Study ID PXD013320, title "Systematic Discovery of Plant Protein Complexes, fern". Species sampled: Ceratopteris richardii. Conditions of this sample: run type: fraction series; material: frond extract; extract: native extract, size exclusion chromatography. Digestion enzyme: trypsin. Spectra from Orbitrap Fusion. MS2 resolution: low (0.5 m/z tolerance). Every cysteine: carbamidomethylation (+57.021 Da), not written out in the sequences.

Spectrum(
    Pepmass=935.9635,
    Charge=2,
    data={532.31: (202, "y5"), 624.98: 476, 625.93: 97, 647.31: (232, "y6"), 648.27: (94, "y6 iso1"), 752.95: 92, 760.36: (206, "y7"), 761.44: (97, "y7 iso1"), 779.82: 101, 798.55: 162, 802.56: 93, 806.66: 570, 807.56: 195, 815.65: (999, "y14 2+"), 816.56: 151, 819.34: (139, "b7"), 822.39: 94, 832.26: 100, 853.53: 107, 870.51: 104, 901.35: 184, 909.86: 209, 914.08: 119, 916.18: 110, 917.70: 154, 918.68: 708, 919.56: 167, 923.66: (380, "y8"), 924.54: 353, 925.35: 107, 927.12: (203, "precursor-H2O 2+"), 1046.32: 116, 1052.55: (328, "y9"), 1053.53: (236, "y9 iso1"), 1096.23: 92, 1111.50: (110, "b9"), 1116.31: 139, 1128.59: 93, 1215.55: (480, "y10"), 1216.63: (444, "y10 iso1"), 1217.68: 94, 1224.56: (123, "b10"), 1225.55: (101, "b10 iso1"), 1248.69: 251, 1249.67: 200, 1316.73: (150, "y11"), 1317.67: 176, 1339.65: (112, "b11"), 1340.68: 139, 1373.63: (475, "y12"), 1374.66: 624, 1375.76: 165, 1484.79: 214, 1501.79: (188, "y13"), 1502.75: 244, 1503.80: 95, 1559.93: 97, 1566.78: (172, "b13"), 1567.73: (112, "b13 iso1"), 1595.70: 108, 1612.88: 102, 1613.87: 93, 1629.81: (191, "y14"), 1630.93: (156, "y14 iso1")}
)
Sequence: LQQQGTYEYLDNITGK, 0.99
Mods: none
Formula: C82H127N21O29
Precursor error: +0.8 ppm
Intensity explained: 44%
Cleavages seen: 11 of 15
From protein: glutamate-1-semialdehyde 2,1-aminomutase (KP509_01G045800, A0A8T2VKA4)
Protein positions: 382-397
Species: Ceratopteris richardii
Measured neutral mass: 1869.912 Da